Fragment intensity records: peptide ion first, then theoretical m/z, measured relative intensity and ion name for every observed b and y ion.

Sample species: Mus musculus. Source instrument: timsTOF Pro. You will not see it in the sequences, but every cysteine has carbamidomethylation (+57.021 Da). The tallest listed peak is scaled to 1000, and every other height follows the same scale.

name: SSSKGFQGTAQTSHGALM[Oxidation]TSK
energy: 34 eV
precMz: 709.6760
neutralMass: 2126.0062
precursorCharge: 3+
mz: [361.677, 390.198, 447.220, 474.234, 524.758, 588.788, 590.783, 594.288, 595.312, 624.306, 703.341, 722.347, 723.371, 767.370, 823.400, 840.904, 860.429, 869.415, 896.918, 951.453, 976.978]
intensity: [575, 346, 307, 708, 575, 567, 512, 378, 354, 1000, 543, 354, 425, 339, 638, 213, 173, 228, 402, 205, 520]
ann: ["b7^2", "b4", "b5", "y9^2", "y10^2", "y11^2", "b12^2", "b6", "y5", "y12^2", "y14^2", "b7", "y7", "y15^2", "b17^2", "y16^2", "y8", "y17^2", "b18^2", "b10", "y19^2"]

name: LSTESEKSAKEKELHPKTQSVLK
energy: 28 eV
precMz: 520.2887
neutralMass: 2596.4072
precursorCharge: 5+
mz: [431.214, 446.297, 450.779, 519.309, 531.277, 574.356, 575.851, 675.404, 704.420, 775.383, 803.499, 832.988, 900.551, 912.023]
intensity: [608, 725, 900, 1000, 692, 550, 625, 633, 858, 883, 467, 242, 575, 542]
ann: ["b4", "y4", "y8^2", "y9^2", "b10^2", "y5", "y10^2", "y6", "y12^2", "b7", "y7", "y14^2", "y8", "y16^2"]

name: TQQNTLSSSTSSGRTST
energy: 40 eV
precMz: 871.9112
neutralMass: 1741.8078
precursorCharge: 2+
mz: [464.246, 472.215, 521.268, 573.263, 608.300, 686.347, 695.332, 773.379, 796.380, 883.412, 947.443, 970.444, 1057.476]
intensity: [975, 835, 1000, 722, 291, 506, 316, 316, 620, 456, 532, 240, 646]
ann: ["y4", "b4", "y5", "b5", "y6", "b6", "y7", "b7", "y8", "y9", "b9", "y10", "y11"]

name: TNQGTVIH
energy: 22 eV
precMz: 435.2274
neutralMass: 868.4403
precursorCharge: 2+
mz: [344.156, 368.229, 469.277, 526.298, 601.294, 654.357, 714.378, 768.400]
intensity: [247, 300, 400, 580, 220, 1000, 380, 400]
ann: ["b3", "y3", "y4", "y5", "b6", "y6", "b7", "y7"]

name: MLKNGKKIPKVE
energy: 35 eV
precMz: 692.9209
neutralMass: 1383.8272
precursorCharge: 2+
mz: [375.224, 472.277, 544.291, 672.386, 800.481, 841.551, 898.572, 913.565, 1012.615]
intensity: [573, 440, 1000, 840, 267, 747, 653, 640, 667]
ann: ["y3", "y4", "b5", "b6", "b7", "y7", "y8", "b8", "y9"]

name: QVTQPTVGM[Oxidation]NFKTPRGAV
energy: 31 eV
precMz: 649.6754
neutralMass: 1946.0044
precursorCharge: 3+
mz: [329.182, 402.246, 457.241, 495.280, 499.299, 568.798, 597.308, 600.346, 646.843, 697.366, 728.441, 745.893, 809.922, 851.441, 860.446, 875.510, 909.980]
intensity: [155, 212, 186, 257, 226, 376, 226, 341, 243, 221, 252, 960, 296, 195, 1000, 212, 217]
ann: ["b3", "y4", "b4", "y9^2", "y5", "y10^2", "y11^2", "y6", "y12^2", "y13^2", "y7", "y14^2", "y15^2", "b15^2", "y16^2", "y8", "y17^2"]

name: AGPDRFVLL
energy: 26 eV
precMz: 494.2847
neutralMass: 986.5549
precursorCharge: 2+
mz: [341.146, 344.254, 491.323, 497.247, 644.315, 647.424, 743.383, 762.451, 856.468, 859.504, 916.525]
intensity: [40, 82, 41, 181, 315, 118, 1000, 176, 475, 205, 131]
ann: ["b4", "y3", "y4", "b5", "b6", "y5", "b7", "y6", "b8", "y7", "y8"]